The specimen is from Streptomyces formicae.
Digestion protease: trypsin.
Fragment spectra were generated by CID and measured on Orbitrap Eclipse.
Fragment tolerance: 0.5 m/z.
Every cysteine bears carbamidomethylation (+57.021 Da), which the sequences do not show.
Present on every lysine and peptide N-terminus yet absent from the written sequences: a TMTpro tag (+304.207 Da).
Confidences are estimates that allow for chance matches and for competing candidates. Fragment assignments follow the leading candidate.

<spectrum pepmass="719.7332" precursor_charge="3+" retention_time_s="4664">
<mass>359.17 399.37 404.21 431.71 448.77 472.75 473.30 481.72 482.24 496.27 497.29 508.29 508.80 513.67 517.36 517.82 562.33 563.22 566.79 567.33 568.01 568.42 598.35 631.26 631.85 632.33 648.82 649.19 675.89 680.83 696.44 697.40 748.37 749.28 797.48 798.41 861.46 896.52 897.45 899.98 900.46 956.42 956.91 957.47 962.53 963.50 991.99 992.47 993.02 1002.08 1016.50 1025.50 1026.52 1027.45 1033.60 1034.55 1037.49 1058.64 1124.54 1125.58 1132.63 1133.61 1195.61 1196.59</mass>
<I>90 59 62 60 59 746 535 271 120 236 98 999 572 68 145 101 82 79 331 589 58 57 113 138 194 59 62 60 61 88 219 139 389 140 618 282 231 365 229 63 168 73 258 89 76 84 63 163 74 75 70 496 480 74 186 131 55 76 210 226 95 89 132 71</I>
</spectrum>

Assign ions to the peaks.
y3 +LAR (359.17), y4 +H (496.27), y5 +A (567.33), y6 +E (696.44), y7 +T (797.48), y8 +V (896.52), y8^2 (448.77), y9 +E (1025.50), y10 +V (1124.54), y11 +A (1195.61), y11^2 (598.35), y12^2 +T (648.82), b1 +V (404.21), b3 +AS (562.33), b5 +GE (748.37), b6 +L (861.46), b7 +T (962.53), b7^2 (481.72), b8 +A (1033.60), b9 +V (1132.63), b9^2 (566.79), b10^2 +E (631.85), b11^2 +V (680.83), b15^2 (900.46), b16^2 +L (956.91), b17^2 +A (992.47), y4 M+1 (497.29), b5 M+1 (749.28), y8 M+1 (897.45), b8 M+1 (1034.55), y11 M+1 (1196.59)

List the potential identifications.
VASGELTAVEVTEAHLAR - 99%

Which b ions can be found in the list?
b1, b3, b5, b6, b7, b8, b9, b10, b11, b15, b16 and b17.

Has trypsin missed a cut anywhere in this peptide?
There are none.